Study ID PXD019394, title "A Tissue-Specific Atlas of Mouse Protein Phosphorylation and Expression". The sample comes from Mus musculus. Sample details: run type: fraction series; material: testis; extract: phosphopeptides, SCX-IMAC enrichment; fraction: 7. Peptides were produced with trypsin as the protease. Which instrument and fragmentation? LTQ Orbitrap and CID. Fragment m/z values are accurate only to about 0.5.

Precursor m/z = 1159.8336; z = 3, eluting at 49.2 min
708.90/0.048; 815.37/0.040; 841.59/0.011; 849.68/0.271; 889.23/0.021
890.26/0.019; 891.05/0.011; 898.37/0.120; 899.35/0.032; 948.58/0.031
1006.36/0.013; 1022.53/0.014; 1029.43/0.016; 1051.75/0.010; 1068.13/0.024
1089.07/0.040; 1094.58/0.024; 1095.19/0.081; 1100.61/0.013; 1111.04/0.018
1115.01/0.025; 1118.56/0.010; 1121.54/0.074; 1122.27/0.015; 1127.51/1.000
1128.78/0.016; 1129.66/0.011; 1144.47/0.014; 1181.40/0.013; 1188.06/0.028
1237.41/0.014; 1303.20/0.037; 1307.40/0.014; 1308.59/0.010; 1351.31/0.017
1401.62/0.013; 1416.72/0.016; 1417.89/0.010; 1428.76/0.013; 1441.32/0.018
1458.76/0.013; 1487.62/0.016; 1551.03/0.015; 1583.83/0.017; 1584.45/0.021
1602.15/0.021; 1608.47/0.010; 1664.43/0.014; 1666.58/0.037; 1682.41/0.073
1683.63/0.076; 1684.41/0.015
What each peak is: 1127.51 (parent-H3PO4+++), 849.68 (y_16-H3PO4++ or y_15++), 898.37 (y_16++), 708.90 (y_13++), 1666.58 (b_30++)
Interpretation: VKAS[+79.9663]PITNDGEDEFVPS[+79.9663]DGLDKDEYAFSSGK
Estimated confidence: low, 60%
Lower-ranked matches: VKAS[+79.9663]PITNDGEDEFVPSDGLDKDEYAFS[+79.9663]SGK (very low, 10%); VKAS[+79.9663]PITNDGEDEFVPSDGLDKDEYAFSS[+79.9663]GK (very low, 10%); VKAS[+79.9663]PITNDGEDEFVPSDGLDKDEY[+79.9663]AFSSGK (very low, 10%); something unlisted (very low, 10%)
Localization is not certain.
Protein: DNA topoisomerase 2-beta (Top2b, Q64511) | Organism: Mus musculus